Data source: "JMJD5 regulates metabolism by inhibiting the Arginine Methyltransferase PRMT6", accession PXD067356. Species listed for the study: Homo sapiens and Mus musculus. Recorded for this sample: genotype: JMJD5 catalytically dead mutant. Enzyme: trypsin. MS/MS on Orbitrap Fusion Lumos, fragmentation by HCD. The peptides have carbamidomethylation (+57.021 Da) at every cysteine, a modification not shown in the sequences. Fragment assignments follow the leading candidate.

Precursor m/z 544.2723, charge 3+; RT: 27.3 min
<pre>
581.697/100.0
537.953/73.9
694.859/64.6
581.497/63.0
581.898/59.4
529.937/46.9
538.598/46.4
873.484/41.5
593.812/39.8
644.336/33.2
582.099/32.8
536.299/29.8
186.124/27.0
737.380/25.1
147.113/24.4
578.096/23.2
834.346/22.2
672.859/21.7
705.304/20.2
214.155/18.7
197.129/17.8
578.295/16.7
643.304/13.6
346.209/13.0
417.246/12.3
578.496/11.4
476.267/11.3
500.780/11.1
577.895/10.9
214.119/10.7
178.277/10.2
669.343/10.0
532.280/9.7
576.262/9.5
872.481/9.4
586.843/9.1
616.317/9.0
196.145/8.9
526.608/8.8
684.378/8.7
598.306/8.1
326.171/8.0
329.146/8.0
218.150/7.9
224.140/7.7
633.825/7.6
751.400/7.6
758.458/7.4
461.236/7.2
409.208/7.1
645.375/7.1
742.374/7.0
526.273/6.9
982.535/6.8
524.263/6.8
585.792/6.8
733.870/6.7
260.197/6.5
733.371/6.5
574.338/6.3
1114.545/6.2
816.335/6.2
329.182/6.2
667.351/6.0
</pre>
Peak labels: 147.113 y1 +K, 218.150 y2 +A, 346.209 y3 +Q, 461.236 y4 +D, 576.262 y5 +D, 705.304 y6 +E, 834.346 y7 +E, 616.317 y10++ +RKL, 672.859 y11++ +I, 737.380 y12++ +E, 684.378 b5, 585.792 b9++, 643.304 b10++ +D, 329.182 y3-NH3, 816.335 y7-H2O, 667.351 b5-NH3, 538.598 parent-NH3+++
Match: (carb)-NEIRKLEEDDQAK
Reliability: 0.80
Could also be: anything else - 0.20
Neutral mass: 1629.795 Da